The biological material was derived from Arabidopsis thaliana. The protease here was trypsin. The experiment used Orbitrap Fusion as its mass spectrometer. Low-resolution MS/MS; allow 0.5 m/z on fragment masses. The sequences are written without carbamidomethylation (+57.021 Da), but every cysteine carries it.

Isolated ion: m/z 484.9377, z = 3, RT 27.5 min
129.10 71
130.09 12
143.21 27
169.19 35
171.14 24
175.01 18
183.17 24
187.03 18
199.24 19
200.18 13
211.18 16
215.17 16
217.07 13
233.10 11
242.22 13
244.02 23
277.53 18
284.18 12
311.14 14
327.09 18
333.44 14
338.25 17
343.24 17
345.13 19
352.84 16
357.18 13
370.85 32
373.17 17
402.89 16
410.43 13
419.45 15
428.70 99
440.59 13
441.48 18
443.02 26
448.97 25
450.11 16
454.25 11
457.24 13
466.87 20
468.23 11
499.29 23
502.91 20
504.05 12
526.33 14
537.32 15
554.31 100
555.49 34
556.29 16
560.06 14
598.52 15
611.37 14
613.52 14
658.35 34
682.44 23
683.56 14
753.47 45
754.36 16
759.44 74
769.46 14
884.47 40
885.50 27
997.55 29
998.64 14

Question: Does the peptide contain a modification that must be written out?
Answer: No modifications to list.

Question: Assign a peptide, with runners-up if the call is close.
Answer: VDQIIMAKPAGGPR 99%

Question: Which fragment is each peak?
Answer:
175.01: y1
187.03: a2
215.17: b2
311.14: y3-H2O
343.24: b3
370.85: y11^3
443.02: y9^2
457.24: y5
537.32: y6-NH3
554.31: y6
555.49: y6+i
682.44: y7
753.47: y8
754.36: y8+i
884.47: y9
885.50: y9+i
997.55: y10
998.64: y10+i

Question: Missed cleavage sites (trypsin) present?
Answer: There are none.